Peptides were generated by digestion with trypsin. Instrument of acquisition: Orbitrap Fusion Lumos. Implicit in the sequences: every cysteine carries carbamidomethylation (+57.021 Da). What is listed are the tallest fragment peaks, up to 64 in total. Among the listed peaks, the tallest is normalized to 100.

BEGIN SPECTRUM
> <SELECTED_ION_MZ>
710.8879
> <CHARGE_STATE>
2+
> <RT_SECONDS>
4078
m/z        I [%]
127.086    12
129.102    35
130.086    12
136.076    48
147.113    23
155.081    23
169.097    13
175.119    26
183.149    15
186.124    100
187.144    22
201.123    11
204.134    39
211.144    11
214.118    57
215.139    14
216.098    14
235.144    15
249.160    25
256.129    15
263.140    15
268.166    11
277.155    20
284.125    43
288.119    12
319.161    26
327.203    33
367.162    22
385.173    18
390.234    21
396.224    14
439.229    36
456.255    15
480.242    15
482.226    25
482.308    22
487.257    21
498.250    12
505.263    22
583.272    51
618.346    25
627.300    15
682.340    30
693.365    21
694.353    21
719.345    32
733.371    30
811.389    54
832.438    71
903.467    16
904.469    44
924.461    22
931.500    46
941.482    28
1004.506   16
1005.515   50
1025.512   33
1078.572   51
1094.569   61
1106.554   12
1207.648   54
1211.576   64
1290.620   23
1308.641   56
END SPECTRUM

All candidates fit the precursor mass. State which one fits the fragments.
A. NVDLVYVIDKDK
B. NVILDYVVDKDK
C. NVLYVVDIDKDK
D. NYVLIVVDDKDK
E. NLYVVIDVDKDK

Option C. Matching the b and y ions to the spectrum gives 6 for A, 7 for B, 11 for C, 5 for D and 6 for E.

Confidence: very strong
Fragment annotation: 129.102 (y(1)-H2O), 130.086 (y(1)-NH3), 136.076 (immonium Y), 147.113 (y(1)), 186.124 (a(2)), 214.118 (b(2)), 327.203 (b(3)), 390.234 (y(3)), 487.257 (y(4)-H2O), 505.263 (y(4)), 618.346 (y(5)), 733.371 (y(6)), 832.438 (y(7)), 931.500 (y(8)), 1094.569 (y(9)), 1207.648 (y(10))
Further peaks fit a co-eluting peptide: LPGETIEVTYDGK, 2+, precursor 711.36. Ions: 204.134 (y(2)), 211.144 (b(2)), 268.166 (b(3)), 319.161 (y(3)), 482.226 (y(4)), 583.272 (y(5)), 682.340 (y(6)), 924.461 (y(8)), 1025.512 (y(9)), 1211.576 (y(11))